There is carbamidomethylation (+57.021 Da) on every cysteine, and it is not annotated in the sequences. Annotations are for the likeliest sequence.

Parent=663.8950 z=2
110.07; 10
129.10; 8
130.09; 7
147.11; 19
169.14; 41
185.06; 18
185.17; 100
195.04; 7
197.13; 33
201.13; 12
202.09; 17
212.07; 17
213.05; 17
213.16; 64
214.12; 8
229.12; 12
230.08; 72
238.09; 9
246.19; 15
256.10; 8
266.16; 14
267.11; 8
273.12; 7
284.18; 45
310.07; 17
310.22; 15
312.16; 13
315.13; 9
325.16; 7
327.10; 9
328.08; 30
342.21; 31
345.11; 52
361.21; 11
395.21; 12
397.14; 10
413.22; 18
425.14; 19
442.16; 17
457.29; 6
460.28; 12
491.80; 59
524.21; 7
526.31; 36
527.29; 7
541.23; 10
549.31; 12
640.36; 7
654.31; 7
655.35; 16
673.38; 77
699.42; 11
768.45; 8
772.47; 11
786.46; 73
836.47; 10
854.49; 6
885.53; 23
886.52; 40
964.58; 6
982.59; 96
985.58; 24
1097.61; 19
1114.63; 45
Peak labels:
147.11 → y1 +K
246.19 → y2 +V
361.21 → y3 +D
460.28 → y4 +V
772.47 → y7 +VNV
886.52 → y8 +N
985.58 → y9 +V
1114.63 → y10 +E
213.16 → b2 +IV
342.21 → b3 +E
129.10 → y1-H2O
130.09 → y1-NH3
185.17 → a2
Rank 1: IVEVNVNVVDVK
P(correct): 0.99
Modified residues: none; Calculated mass: 1325.7555 Da; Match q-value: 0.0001; Measured neutral mass: 1325.775 Da; Order not fixed by the main ion series: I1-V2, V6-V8
Probable second peptide in the scan: DNDPVLFLEHK, charge 2, m/z 663.85; its peaks: b2 230.08, y2 284.18, b3 345.11, y3 413.22, b4 442.16, y4 526.31, b5 541.23, y5 673.38, y6 786.46, y7 885.53, y8 982.59, y9 1097.61

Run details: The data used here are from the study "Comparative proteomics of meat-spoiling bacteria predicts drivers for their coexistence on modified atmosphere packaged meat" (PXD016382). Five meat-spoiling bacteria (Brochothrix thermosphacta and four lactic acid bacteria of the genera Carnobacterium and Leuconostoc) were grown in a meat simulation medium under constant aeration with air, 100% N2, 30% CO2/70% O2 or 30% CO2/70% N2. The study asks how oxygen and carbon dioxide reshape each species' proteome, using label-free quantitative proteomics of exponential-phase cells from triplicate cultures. Sample conditions: material: bacterial cells; medium: meat simulation medium; time: exponential growth phase. The protease here was trypsin. MS instrument: Q Exactive HF-X | fragmentation: HCD.